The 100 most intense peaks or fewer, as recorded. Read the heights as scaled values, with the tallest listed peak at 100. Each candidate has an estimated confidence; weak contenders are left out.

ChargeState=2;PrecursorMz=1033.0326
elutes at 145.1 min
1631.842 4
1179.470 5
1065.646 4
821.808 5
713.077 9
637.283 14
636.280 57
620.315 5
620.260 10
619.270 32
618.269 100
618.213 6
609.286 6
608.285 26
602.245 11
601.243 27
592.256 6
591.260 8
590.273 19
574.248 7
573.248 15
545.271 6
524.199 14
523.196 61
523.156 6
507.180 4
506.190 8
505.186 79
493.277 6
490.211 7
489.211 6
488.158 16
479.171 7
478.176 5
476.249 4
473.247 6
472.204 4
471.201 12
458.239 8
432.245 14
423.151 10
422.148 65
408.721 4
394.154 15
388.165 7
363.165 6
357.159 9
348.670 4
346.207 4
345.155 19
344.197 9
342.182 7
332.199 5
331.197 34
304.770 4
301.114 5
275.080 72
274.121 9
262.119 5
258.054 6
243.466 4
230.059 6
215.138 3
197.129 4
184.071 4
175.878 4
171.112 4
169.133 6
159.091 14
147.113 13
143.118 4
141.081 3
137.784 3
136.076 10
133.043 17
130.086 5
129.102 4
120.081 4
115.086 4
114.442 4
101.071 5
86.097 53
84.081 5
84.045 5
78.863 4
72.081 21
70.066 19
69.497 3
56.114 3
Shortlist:
#1 C(cam)NFTLPMIVAPELFTPSK: 0.90
Backbone bonds with an ion: 7 of 17
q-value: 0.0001
From protein: Glycogen debranching enzyme (CNAG_04879, J9VS96)
Residues: 1432-1449
Organism: Cryptococcus neoformans
Measured neutral mass: 2064.051 Da
Order not fixed by the main ion series: C1-N2, P6-F14, P16-S17
Ion assignments: 70.066 imm. P, 72.081 imm. V, 84.045 imm. E-H2O, 84.081 imm. K-NH3, 86.097 imm. L/I, 120.081 imm. F, 129.102 y(1)-H2O, 130.086 y(1)-NH3, 133.043 a(1), 143.118 int(VA-CO), 147.113 y(1), 171.112 int(VA), 197.129 int(TL-H2O), 215.138 int(TL), 258.054 b(2)-NH3, 262.119 int(NF), 275.080 b(2), 331.197 y(3), 332.199 y(3) 13C, 342.182 int(LPM), 344.197 int(MIV), 345.155 int(NFT-H2O), 363.165 int(NFT), 394.154 a(3), 422.148 b(3), 423.151 b(3) 13C, 432.245 y(4), 476.249 int(NFTL), 505.186 b(4)-H2O, 506.190 b(4)-H2O 13C, 523.196 b(4), 524.199 b(4) 13C, 608.285 a(5), 609.286 a(5) 13C, 618.269 b(5)-H2O, 619.270 b(5)-H2O 13C, 636.280 b(5), 637.283 b(5) 13C

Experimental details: The sample is from Cryptococcus neoformans VNI. Sample conditions: strain: clinical isolate 2807 (VNI); material: cytoplasmic protein extract of yeast cells; medium: minimal medium. Digestion of the proteins employed trypsin. MS instrument: Q Exactive HF.